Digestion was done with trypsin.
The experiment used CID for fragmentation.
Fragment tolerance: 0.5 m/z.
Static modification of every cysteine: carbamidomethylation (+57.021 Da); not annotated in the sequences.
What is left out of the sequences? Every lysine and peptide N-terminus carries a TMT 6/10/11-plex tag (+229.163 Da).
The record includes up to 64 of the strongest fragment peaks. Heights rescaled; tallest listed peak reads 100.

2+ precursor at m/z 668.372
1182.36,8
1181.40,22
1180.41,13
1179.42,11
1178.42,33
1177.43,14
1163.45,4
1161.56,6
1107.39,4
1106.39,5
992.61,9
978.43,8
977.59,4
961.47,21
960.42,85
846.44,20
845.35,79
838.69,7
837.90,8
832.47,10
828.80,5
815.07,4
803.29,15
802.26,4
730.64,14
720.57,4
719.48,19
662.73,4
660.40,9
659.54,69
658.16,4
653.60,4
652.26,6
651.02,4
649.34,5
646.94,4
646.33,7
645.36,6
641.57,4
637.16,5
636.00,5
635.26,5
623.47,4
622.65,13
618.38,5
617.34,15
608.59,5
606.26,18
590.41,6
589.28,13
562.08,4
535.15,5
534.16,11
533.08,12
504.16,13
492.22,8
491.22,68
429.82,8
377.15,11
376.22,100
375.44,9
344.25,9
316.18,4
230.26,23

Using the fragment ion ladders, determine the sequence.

Precursor m/z = 668.372, charge = 2+, neutral mass = 1334.729 Da.

We read the y series from the C-terminus, starting from water plus a proton (19.018):
y1 376.22: +357.20 = K(+229.16)
y2 491.22: +115.00 = D
y3 606.26: +115.04 = D
y4 719.48: +113.22 = L/I
y5 832.47: +112.99 = L/I
y6 992.61: +160.14 = C(+57.02)
The whole peptide (MH+) lies 343.13 above the last y ion, matching N with the terminal +229.16

b ladder (N-terminus first), start = proton (1.007):
b1 344.25: +343.24 = N with the terminal +229.16
b2 504.16: +159.91 = C(+57.02)
b3 617.34: +113.18 = L/I
b5 845.35: +228.01 = a gap that fits D + L/I, or E + V, or M + P, or N + N (order open)
b6 960.42: +115.07 = D
How far from the last b ion to MH+ minus water? 357.31 = K(+229.16)

Peptide match NCILDDK; calc. mass 1334.727 Da. The steps do not tell L from I, so the letters chosen there are not shown by the ladders.

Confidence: almost certain, 99%
Interpreted peaks:
- 316.18: a1
- 344.25: b1
- 376.22: y1
- 377.15: y1 13C
- 491.22: y2
- 492.22: y2 13C
- 504.16: b2
- 589.28: a3 or y3-NH3
- 606.26: y3
- 617.34: b3
- 618.38: b3 13C
- 659.54: precursor-H2O 2+
- 719.48: y4
- 720.57: y4 13C
- 832.47: y5
- 845.35: b5
- 846.44: b5 13C
- 960.42: b6
- 961.47: b6 13C
- 992.61: y6